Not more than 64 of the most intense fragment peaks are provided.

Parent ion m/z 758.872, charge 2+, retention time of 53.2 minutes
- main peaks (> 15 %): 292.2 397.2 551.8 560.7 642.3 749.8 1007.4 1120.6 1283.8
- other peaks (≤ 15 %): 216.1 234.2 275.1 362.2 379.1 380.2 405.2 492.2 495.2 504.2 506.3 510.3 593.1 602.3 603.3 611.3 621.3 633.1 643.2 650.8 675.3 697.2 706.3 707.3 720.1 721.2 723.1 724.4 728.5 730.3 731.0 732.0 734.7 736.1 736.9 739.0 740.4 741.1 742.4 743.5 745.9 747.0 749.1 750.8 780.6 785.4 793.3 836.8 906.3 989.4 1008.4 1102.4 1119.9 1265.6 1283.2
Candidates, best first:
1. (+229.16)-FEDGDLTLYQS (99%)
PTMs: a TMT 6/10/11-plex tag on the N-terminus
Bonds covered: 6 of 10
Order not fixed by the main ion series: F1-E2, D3-D5, Q10-S11
Labelled peaks: 234.2 [y2], 397.2 [y3], 510.3 [y4], 611.3 [y5], 724.4 [y6], 506.3 [b2], 793.3 [b5], 906.3 [b6], 1007.4 [b7], 1120.6 [b8], 1283.8 [b9], 216.1 [y2-H2O], 379.1 [y3-H2O], 492.2 [y4-H2O], 706.3 [y6-H2O], 603.3 [b3-H2O], 989.4 [b7-H2O], 1102.4 [b8-H2O], 749.8 [precursor-H2O++], 707.3 [y6-H2O iso1], 1008.4 [b7 iso1]

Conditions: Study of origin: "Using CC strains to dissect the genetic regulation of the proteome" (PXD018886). The origin of the sample is Mus musculus. Sample conditions: material: liver; strain: Collaborative Cross inbred strains (mixed); mixed: 10 Collaborative Cross mice of both sexes plus pooled reference channel. Digested with trypsin. Precursors were fragmented using CID; instrument: Orbitrap Fusion Lumos. MS2 resolution: low (0.5 m/z tolerance).